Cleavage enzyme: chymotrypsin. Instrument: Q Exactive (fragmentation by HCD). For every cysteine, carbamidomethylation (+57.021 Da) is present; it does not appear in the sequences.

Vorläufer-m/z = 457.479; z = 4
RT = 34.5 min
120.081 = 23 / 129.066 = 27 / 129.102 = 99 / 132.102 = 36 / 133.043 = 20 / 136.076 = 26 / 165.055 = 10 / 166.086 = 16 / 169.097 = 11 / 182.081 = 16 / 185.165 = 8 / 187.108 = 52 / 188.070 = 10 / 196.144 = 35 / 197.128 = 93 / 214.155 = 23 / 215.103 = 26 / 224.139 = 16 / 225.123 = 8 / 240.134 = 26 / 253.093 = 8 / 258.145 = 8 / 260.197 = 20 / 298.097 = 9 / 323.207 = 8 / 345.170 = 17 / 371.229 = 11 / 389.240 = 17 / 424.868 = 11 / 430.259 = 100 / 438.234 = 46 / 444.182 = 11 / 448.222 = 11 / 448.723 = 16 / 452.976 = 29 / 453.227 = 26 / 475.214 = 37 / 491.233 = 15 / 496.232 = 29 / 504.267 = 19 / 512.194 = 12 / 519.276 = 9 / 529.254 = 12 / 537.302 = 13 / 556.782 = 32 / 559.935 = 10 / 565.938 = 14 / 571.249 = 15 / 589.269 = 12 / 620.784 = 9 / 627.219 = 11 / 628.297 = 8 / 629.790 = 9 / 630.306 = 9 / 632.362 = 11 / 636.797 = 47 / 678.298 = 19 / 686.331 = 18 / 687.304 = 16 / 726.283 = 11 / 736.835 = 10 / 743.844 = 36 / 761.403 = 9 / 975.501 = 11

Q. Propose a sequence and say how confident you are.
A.
1) QIVDVCHDVEKDEKL, 99%

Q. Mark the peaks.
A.
132.102 y1
260.197 y2
389.240 y3
504.267 y4
632.362 y5
761.403 y6
975.501 y8
556.782 y9 2+
636.797 y10 2+
424.868 y10 3+
686.331 y11 2+
743.844 y12 2+
496.232 y12 3+
529.254 y13 3+
565.938 b14 3+
371.229 y3-H2O
224.139 b2-H2O
225.123 b2-NH3
323.207 b3-H2O
438.234 b4-H2O
537.302 b5-H2O
475.214 b8-H2O 2+
589.269 b10-H2O 2+
214.155 a2
452.976 precursor-H2O 4+
453.227 precursor-NH3 4+
512.194 int. DVCH
133.043 Imm-C(cam)

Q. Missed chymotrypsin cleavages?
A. Count: 0.

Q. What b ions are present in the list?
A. b14.